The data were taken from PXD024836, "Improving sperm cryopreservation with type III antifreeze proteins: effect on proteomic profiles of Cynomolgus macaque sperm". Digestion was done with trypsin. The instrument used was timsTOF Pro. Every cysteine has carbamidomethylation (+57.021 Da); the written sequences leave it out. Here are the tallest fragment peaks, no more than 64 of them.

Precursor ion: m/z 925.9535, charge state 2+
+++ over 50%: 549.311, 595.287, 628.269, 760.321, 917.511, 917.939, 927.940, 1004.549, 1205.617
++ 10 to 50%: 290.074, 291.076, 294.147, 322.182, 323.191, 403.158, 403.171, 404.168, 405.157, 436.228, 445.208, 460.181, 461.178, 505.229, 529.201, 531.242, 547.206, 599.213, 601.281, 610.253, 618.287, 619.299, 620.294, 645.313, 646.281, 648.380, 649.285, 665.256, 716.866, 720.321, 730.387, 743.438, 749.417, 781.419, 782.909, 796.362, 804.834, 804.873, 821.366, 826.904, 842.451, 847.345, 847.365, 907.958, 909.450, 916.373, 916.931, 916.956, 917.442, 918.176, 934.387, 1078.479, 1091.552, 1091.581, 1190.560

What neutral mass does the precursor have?
The value is 1849.892 Da, the product of (m/z − 1.00728) and 2.

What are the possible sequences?
1. CELGSVNSSPATVINFR: 0.99

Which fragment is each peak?
b2 at 290.07; y2 at 322.18; b3 at 403.16; y3 at 436.23; b4 at 460.18; b5-H2O at 529.20; b5 at 547.21; y4 at 549.31; a6 at 618.29; b6-H2O at 628.27; b6 at 646.28; y5 at 648.38; y6 at 749.42; b7 at 760.32; y15++ at 781.42; b8 at 847.37; b9-H2O at 916.37; parent-H2O++ at 916.96; parent-NH3++ at 917.44; y8 at 917.51; parent-NH3++ iso1 at 917.94; b9 at 934.39; y9 at 1004.55; y10 at 1091.58; y11 at 1205.62

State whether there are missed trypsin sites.
It has none.

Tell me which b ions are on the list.
b2, b3, b4, b5, b6, b7, b8 and b9.

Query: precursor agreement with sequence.
We calculate m/z 925.9569, so the error is -3.7 ppm.